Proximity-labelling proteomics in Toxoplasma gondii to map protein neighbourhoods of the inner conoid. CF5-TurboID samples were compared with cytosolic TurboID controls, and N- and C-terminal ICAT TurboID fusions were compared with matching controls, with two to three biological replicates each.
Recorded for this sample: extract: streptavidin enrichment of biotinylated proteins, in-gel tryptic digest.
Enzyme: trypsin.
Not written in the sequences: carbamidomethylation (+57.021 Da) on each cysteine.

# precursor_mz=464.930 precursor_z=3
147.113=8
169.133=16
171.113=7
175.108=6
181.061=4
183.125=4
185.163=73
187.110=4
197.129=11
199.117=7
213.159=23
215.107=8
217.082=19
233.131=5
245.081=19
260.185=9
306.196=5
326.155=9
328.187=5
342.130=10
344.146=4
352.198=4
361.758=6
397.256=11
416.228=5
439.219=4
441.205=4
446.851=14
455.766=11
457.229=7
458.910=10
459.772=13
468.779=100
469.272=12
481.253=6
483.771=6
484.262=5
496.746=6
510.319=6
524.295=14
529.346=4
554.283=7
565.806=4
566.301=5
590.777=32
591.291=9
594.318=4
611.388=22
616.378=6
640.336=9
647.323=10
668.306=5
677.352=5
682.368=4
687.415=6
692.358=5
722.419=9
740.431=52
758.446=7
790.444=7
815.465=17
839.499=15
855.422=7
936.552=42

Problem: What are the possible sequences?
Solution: LVDEPVETLHLK (99%)

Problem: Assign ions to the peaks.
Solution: y1 +K = 147.113, y3 +HL = 397.256, y5 +TL = 611.388, y5^2 = 306.196, y6 +E = 740.431, y7 +V = 839.499, y8 +P = 936.552, y8^2 = 468.779, b2 +LV = 213.159, b3 +D = 328.187, b4 +E = 457.229, b5 +P = 554.283, y6-18 = 722.419, y8-18^2 = 459.772, y9-18^2 = 524.295, b4-18 = 439.219, a2 = 185.163, internal PV-28 = 169.133, internal PV = 197.129, internal DEP = 342.130, internal VDE = 344.146, internal TLH = 352.198

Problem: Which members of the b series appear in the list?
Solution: b2, b3, b4 and b5.

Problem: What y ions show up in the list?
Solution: y1, y3, y5, y6, y7 and y8.